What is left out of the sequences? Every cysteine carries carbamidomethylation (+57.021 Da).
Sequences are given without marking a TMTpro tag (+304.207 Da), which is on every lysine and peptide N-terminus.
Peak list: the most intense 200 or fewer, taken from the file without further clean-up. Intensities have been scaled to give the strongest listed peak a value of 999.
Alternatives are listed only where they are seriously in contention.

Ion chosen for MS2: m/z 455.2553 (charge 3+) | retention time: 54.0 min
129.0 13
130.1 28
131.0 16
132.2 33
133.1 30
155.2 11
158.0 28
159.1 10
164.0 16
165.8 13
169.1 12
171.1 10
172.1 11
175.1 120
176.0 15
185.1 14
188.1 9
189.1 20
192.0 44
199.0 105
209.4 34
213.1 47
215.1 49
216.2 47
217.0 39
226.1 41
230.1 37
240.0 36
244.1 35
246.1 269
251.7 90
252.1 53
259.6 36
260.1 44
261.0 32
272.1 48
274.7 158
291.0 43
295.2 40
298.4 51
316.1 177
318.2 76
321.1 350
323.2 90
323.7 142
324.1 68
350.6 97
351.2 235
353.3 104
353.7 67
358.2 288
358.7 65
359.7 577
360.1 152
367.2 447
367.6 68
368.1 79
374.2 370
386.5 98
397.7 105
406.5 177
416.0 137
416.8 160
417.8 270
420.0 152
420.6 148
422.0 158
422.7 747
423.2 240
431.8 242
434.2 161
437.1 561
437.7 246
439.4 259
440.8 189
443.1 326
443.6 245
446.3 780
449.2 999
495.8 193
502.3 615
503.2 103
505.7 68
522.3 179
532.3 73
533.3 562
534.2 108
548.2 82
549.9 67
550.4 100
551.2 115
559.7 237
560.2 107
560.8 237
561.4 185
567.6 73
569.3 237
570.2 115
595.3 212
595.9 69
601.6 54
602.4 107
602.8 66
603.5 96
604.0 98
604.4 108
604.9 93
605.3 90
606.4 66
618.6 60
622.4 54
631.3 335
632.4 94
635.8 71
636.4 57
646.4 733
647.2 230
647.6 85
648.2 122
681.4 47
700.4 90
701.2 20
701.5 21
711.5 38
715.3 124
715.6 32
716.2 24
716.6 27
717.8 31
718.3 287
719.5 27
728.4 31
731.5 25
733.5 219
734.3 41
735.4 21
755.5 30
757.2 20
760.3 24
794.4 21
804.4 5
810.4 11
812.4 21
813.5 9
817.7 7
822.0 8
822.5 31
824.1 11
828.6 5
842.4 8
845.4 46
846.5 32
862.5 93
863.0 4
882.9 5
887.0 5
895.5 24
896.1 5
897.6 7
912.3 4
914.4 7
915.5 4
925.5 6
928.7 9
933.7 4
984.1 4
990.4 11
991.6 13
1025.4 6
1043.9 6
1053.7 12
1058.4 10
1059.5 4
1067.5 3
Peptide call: LDISEQQAR
Confidence: very strong, 99%
Could also be: none
Modified residues: only the fixed ones
Molecular formula: C51[13C]7H99N15[15N]2O20
Precursor error: +0.9 ppm
Matched intensity: 43%
Protein: Putative citrate synthase 2 (KY5_3574, A0A291QAD6)
Taxon: Streptomyces formicae
Peptide ends: one end was not made by the enzyme
Residues whose order the peaks leave open: L1-D2
Annotated peaks: y1 = 175.1, y2 = 246.1, y4++ = 251.7, y5++ = 316.1, b4-H2O++ = 358.2, y6++ = 359.7, b4++ = 367.2, y3 = 374.2, b5-H2O++ = 422.7, b5++ = 431.8, precursor-H2O+++ = 449.2, b6++ = 495.8, y4 = 502.3, y4 M+1 = 503.2, b2 = 533.3, b2 M+1 = 534.2, b7++ = 559.7, b8++ = 595.3, y5 = 631.3, y5 M+1 = 632.4, b3 = 646.4, b3 M+1 = 647.2, y6 = 718.3, y6 M+1 = 719.5, b4 = 733.5, b4 M+1 = 734.3, b5 = 862.5

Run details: organism=Streptomyces formicae. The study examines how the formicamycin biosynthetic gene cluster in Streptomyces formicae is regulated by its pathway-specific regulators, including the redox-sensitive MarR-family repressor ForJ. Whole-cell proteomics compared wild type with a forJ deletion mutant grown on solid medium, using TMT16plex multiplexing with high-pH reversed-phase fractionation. Sample details: material: whole-cell biomass; medium: SFM agar; time: 5 days growth. The digest was prepared with trypsin. Fragmentation: CID; instrument: Orbitrap Eclipse. Fragment m/z values are accurate only to about 0.5.